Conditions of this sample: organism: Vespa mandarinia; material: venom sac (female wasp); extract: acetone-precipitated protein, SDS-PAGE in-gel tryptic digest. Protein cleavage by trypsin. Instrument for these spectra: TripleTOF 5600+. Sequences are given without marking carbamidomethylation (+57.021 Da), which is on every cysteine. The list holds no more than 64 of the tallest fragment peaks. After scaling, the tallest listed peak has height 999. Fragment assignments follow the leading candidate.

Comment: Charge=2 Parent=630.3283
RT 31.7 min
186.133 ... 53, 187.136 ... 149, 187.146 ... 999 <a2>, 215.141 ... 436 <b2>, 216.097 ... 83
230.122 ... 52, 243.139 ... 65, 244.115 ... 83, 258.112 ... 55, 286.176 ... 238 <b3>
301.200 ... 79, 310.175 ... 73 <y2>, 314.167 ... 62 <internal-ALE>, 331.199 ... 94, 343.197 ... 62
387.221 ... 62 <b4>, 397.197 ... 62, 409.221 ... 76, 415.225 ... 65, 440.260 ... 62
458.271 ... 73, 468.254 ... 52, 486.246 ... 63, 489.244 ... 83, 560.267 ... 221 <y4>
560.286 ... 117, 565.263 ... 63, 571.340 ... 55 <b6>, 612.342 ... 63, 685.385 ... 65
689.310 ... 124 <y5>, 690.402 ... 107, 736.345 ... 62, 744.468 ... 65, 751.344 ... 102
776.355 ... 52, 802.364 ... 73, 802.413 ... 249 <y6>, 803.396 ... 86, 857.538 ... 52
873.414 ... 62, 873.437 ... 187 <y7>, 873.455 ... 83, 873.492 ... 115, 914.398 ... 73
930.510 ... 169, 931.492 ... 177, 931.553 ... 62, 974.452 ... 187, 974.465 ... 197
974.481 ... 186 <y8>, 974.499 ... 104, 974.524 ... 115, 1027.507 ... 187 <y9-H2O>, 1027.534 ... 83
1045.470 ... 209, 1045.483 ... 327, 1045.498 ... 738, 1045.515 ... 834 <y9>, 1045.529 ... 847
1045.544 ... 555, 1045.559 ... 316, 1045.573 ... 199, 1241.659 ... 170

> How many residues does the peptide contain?
It has 11 residues.

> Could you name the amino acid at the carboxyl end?
The residue is lysine (K).

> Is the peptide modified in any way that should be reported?
No, none to report.

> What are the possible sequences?
TIATALEYSYK
Confidence in the match: very high, 99%

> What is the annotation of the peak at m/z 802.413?
The ion observed at m/z 802.413 is y6. It represents the last 6 residues (LEYSYK), charge 1+.